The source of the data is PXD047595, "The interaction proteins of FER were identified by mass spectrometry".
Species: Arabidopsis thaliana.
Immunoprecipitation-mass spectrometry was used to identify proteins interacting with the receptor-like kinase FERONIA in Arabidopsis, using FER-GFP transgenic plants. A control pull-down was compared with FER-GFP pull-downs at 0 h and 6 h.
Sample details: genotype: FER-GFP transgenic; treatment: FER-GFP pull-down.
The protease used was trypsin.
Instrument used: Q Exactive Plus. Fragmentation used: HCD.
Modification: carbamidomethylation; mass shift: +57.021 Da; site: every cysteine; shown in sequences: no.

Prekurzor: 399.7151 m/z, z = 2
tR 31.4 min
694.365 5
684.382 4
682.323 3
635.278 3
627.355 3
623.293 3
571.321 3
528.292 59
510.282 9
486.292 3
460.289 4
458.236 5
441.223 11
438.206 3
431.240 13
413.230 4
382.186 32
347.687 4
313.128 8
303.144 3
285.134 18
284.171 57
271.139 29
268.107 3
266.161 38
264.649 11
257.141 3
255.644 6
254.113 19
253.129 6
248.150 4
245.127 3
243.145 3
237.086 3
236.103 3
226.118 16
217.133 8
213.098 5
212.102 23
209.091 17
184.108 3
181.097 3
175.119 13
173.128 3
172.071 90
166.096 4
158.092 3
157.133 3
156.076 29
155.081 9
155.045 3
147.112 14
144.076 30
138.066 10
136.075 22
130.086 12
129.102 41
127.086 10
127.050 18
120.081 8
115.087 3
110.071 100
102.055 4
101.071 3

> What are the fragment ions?
y1 +K at 147.112, y2 +H at 284.171, y3 +F at 431.240, y4 +P at 528.292, y4²⁺ at 264.649, y5 +V at 627.355, y6 +G at 684.382, b2 +NG at 172.071, b3 +V at 271.139, y1-H2O at 129.102, y1-NH3 at 130.086, y2-H2O at 266.161, y3-H2O at 413.230, y4-H2O at 510.282, b2-NH3 at 155.045, b3-H2O at 253.129, b3-NH3 at 254.113, a2 at 144.076, a3 at 243.145, PF-CO internal at 217.133, PF internal at 245.127, FH-CO internal at 257.141, FH internal at 285.134, PFH internal at 382.186, Imm-H at 110.071, Imm-F at 120.081

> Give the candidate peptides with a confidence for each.
NGVPFHK
Posterior probability: 99%

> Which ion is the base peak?
The peak at m/z 110.071 belongs to Imm-H, i.e. the immonium ion of histidine.

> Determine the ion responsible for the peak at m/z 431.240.
m/z 431.240, ion y3, the last 3 residues (FHK), charge 1+.

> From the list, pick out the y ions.
y1, y2, y3, y4, y5 and y6.

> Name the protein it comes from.
Receptor-like protein kinase FERONIA (FER, Q9SCZ4), residues 361 to 367; number of other genes with the same peptide: 4.